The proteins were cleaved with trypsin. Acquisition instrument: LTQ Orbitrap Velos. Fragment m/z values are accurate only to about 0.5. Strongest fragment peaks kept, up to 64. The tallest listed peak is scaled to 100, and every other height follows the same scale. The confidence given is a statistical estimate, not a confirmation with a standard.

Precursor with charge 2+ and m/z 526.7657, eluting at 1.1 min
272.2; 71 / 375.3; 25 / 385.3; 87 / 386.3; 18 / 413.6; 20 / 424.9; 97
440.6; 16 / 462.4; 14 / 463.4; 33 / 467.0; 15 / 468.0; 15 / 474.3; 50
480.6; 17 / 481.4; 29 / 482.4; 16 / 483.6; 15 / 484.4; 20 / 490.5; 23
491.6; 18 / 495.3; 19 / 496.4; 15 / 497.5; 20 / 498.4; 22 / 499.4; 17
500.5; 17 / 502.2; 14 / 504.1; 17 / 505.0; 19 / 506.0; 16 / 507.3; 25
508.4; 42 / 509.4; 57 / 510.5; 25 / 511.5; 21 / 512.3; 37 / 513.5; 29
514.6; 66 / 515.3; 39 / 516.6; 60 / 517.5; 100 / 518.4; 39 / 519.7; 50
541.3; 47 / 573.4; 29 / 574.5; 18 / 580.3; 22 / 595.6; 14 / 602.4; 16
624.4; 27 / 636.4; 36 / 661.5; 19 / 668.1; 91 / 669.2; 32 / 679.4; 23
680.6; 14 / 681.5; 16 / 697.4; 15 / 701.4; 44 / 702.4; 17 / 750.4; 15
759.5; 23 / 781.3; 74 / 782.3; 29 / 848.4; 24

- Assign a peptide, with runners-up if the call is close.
  GFFC(+57.02)GVLPR
Conf.: firm

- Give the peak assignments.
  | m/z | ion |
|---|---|
| 272.2 | y2 |
| 385.3 | y3 |
| 484.4 | y4 |
| 541.3 | y5 |
| 701.4 | y6 |
| 848.4 | y7 |
| 424.9 | y7 2+ |
| 498.4 | y8 2+ |
| 512.3 | b4 |
| 781.3 | b7 |
| 517.5 | precursor-H2O 2+ |
| 386.3 | y3 isotope |
| 702.4 | y6 isotope |
| 782.3 | b7 isotope |